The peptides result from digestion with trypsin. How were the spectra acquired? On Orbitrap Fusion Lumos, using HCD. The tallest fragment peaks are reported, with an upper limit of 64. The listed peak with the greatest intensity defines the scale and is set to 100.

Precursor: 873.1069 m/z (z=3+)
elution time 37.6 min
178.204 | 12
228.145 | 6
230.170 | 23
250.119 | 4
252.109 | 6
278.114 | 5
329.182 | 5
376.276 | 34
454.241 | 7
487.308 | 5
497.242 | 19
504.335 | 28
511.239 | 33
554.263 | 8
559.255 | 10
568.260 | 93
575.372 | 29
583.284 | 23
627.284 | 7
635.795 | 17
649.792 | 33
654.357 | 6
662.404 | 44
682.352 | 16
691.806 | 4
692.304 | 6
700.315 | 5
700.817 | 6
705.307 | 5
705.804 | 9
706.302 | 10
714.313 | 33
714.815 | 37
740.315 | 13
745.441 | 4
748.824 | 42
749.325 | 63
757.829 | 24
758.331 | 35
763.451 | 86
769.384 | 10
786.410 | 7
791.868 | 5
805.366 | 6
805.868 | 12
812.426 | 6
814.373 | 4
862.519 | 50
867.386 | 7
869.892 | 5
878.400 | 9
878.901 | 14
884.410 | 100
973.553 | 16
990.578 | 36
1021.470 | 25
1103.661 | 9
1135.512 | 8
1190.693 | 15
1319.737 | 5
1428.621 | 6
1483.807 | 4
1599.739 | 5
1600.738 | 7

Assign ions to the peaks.
376.276: y1 +K[+229.1629] | 504.335: y2 +Q | 575.372: y3 +A | 662.404: y4 +S | 763.451: y5 +T | 862.519: y6 +V | 990.578: y7 +Q | 1103.661: y8 +I | 1190.693: y9 +S | 1319.737: y10 +E | 228.145: b2 +RA | 454.241: b4 +PE | 583.284: b5 +E | 682.352: b6 +V | 769.384: b7 +S | 884.410: b8 +D | 1021.470: b9 +H | 511.239: b9^2+ | 1135.512: b10 +N | 568.260: b10^2+ | 649.792: b11^2+ +Y | 714.313: b12^2+ +E | 757.829: b13^2+ +S | 814.373: b14^2+ +I | 878.400: b15^2+ +Q | 487.308: y2-NH3 | 745.441: y5-H2O | 973.553: y7-NH3 | 867.386: b8-NH3 | 559.255: b10-H2O^2+ | 705.307: b12-H2O^2+ | 705.804: b12-NH3^2+ | 748.824: b13-H2O^2+ | 805.366: b14-H2O^2+ | 869.892: b15-NH3^2+ | 654.357: a6 | 250.119: internal NY-CO | 252.109: internal HN | 278.114: internal NY | 329.182: internal SIQ | 230.170: intact tag | 706.302: b12-NH3^2+ M+1 | 714.815: b12^2+ M+1 | 749.325: b13-H2O^2+ M+1 | 758.331: b13^2+ M+1 | 878.901: b15^2+ M+1

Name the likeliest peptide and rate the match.
RAPEEVSDHNYESIQVTSAQK[+229.1629] (confident)

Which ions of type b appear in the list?
b2, b4, b5, b6, b7, b8, b9, b10, b11, b12, b13, b14 and b15.

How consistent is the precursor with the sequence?
Taking 873.1067 as the calculated m/z, the error equals +0.2 ppm.

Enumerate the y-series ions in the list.
y1, y2, y3, y4, y5, y6, y7, y8, y9 and y10.